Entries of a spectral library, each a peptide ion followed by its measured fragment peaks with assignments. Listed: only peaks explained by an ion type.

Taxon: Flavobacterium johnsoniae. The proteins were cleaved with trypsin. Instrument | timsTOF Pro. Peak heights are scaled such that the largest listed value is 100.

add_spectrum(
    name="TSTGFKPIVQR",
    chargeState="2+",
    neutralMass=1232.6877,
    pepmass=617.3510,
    peaks={370.742: (21.3, "y6++"), 438.311: (14.0, "internal KPIV"), 472.785: (30.9, "y8++"), 608.848: (18.0, "precursor-NH3++"), 612.385: (100.0, "y5"), 622.312: (32.0, "b6"), 719.377: (14.3, "b7"), 740.485: (8.8, "y6"), 944.586: (9.6, "y8"), 1132.646: (10.7, "y10")}
)
Confidence: very strong, 98%

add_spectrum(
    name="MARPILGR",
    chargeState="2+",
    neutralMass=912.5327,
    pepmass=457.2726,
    peaks={278.185: (1.2, "y5++"), 342.160: (1.1, "b3-NH3"), 359.187: (4.3, "b3"), 448.263: (1.0, "precursor-H2O++"), 555.361: (20.3, "y5"), 569.322: (5.9, "b5"), 654.409: (3.2, "a6"), 682.405: (3.6, "b6"), 694.440: (4.9, "y6-NH3"), 739.426: (2.7, "b7"), 765.472: (7.1, "y7-NH3"), 913.539: (100.0, "precursor")}
)
Confidence: very strong, 99%